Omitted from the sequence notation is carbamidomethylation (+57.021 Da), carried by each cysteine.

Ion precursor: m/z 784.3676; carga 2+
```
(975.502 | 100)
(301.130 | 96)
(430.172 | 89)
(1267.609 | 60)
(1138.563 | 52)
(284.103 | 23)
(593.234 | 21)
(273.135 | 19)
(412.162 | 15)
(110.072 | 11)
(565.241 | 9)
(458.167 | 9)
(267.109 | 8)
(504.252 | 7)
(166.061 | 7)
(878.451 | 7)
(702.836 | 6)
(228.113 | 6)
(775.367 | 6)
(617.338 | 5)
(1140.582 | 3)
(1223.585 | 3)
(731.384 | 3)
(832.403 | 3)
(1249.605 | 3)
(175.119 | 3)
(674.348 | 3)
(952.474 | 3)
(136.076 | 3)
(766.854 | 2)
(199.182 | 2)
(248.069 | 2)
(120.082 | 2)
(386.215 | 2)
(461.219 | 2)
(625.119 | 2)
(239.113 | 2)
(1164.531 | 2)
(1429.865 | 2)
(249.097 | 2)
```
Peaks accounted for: [(175.119, "y1 +R"), (504.252, "y5"), (617.338, "y6 +L"), (731.384, "y7 +N"), (878.451, "y8 +F"), (975.502, "y9 +P"), (1138.563, "y10 +Y"), (1267.609, "y11 +E"), (702.836, "y12^2 +H"), (301.130, "b2 +YH"), (430.172, "b3 +E"), (593.234, "b4 +Y"), (1249.605, "y11-H2O"), (412.162, "b3-H2O"), (273.135, "a2"), (565.241, "a4"), (775.367, "prec-H2O^2"), (239.113, "internal HE-CO"), (249.097, "internal HE-H2O"), (267.109, "internal HE"), (110.072, "imm. H"), (120.082, "imm. F"), (136.076, "imm. Y")]
Match: YHEYPFNLSGGQR
Conf.: 0.99
Also possible: none
Mods: none; Molecular formula: C71H98N20O21; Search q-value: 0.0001; Precursor neutral mass: 1566.721 Da

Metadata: Recorded for this sample: organism: Helicobacter pylori. For digestion, trypsin was used.